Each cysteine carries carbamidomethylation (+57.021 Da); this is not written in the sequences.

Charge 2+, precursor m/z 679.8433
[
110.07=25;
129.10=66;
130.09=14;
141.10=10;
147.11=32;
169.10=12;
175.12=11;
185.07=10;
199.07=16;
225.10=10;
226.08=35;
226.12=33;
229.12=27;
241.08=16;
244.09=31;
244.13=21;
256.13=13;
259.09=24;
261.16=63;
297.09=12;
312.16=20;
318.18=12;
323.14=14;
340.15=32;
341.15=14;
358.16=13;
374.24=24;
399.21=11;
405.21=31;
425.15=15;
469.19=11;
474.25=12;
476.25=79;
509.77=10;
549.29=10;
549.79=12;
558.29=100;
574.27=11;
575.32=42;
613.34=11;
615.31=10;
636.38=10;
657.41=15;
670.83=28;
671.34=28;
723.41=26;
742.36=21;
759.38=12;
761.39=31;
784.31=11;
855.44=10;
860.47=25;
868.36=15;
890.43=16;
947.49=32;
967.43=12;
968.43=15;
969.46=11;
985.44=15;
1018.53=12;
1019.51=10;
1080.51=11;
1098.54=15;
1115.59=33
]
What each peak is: y1 = 147.11; y2 = 261.16; y3 = 374.24; y5 = 636.38; y6 = 723.41; y7 = 860.47; y8 = 947.49; y8^2 = 474.25; y9 = 1018.53; y9^2 = 509.77; y10 = 1115.59; y10^2 = 558.29; y11^2 = 615.31; b2 = 244.09; b3 = 341.15; b9 = 985.44; b10 = 1098.54; y1-H2O = 129.10; y1-NH3 = 130.09; y2-NH3 = 244.13; y10-H2O^2 = 549.29; y10-NH3^2 = 549.79; b2-H2O = 226.08; b3-H2O = 323.14; b8-H2O = 868.36; b9-H2O = 967.43; b9-NH3 = 968.43; b10-H2O = 1080.51; precursor-H2O^2 = 670.83; precursor-NH3^2 = 671.34; internal-PA-CO = 141.10; internal-PA = 169.10; internal-SH = 225.10; internal-PAS = 256.13; imm H = 110.07
Best hit: ENPASHSYVLNK
Probability: 99%
Mods: none; Formula: C59H91N17O20; Mass error: +6.9 ppm; Matched intensity: 59%; Bond coverage: 10 of 11; From protein: Bifunctional methylenetetrahydrofolate dehydrogenase/cyclohydrolase, mitochondrial (MTHFD2, P13995); Taxon: Homo sapiens; Precursor neutral mass: 1357.672 Da

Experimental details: The sample was taken from Homo sapiens. Fragmentation used: HCD.